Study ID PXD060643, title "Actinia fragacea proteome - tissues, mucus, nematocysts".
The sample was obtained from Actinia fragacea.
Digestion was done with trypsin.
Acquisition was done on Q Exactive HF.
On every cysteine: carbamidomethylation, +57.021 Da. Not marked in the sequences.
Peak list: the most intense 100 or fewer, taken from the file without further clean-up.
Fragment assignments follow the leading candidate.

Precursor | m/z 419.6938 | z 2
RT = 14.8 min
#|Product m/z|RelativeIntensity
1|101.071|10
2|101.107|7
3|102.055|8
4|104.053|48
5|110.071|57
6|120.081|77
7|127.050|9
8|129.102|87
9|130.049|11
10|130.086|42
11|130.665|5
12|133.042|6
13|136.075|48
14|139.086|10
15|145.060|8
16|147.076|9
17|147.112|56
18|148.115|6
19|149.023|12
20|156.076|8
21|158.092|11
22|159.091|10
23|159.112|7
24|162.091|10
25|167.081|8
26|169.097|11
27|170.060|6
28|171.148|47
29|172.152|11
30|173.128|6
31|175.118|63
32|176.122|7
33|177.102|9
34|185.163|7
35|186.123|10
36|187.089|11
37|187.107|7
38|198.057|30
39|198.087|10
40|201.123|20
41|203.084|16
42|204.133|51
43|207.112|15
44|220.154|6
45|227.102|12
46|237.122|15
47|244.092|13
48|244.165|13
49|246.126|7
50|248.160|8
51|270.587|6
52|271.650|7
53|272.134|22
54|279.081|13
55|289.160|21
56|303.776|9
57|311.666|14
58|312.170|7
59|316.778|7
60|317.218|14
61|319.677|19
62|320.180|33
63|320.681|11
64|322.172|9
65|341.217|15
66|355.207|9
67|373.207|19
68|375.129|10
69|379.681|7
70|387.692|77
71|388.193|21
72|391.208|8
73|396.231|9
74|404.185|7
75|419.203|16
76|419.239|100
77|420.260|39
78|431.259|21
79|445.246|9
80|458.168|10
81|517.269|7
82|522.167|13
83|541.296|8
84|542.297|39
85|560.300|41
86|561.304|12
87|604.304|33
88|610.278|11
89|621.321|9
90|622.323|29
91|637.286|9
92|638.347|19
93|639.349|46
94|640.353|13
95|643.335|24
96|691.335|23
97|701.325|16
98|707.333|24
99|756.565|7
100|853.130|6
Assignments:
147.112	y1 +K
204.133	y2 +G
317.218	y3 +I
431.259	y4 +N
560.300	y5 +E
691.335	y6 +M
279.081	b2 +M[Oxidation]M
522.167	b4 +EN
129.102	y1-H2O
130.086	y1-NH3
186.123	y2-H2O
187.107	y2-NH3
542.297	y5-H2O
271.650	y5-H2O^2
458.168	b4-CH4SO
387.692	prec-CH4SO^2
375.129	MEN internal
101.107	imm. K
102.055	imm. E
104.053	imm. M
148.115	y1 M+1
388.193	prec-CH4SO^2 M+1
561.304	y5 M+1
Top candidate: M[Oxidation]MENIGK
Confidence in the match: possible, 55%
Lower-ranked matches: MM[Oxidation]ENIGK (possible, 45%)
Protein: Transgelin (LOC116290234, A0A6P8HBT5)